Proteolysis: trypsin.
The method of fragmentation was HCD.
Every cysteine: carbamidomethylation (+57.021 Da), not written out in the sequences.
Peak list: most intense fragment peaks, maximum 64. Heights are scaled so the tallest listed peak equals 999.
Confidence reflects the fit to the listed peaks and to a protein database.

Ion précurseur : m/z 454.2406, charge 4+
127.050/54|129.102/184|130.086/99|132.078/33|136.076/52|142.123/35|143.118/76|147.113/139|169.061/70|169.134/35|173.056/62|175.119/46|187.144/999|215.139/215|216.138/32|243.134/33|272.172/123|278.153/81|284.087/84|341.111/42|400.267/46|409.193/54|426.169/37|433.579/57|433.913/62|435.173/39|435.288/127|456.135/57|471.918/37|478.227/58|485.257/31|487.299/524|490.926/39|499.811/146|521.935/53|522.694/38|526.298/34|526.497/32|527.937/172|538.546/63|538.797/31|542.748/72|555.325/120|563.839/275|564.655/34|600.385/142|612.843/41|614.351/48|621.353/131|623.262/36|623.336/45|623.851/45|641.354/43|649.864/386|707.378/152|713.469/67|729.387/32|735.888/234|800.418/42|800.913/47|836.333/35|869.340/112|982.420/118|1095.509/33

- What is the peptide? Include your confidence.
  TLEGDGDQERLISKPR
P(correct): 0.99
Alternatives: n/a

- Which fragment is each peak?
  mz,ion
187.144,a2
487.299,y4
649.864,y11^2+
563.839,y9^2+
735.888,y13^2+
215.139,b2
707.378,y12^2+
499.811,y8^2+
600.385,y5
621.353,y10^2+
435.288,y7^2+
272.172,y2
555.325,y9-NH3^2+
713.469,y6
433.913,y11^3+ M+1
173.056,internal-GD
433.579,y11^3+
175.119,y1
400.267,y3
641.354,y11-NH3^2+
612.843,y10-NH3^2+
490.926,y13^3+
471.918,y12^3+
243.134,internal-LE

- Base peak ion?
  The peak at m/z 187.144 is assigned to a2, which represents the first 2 residues (TL), charge 1+, minus CO.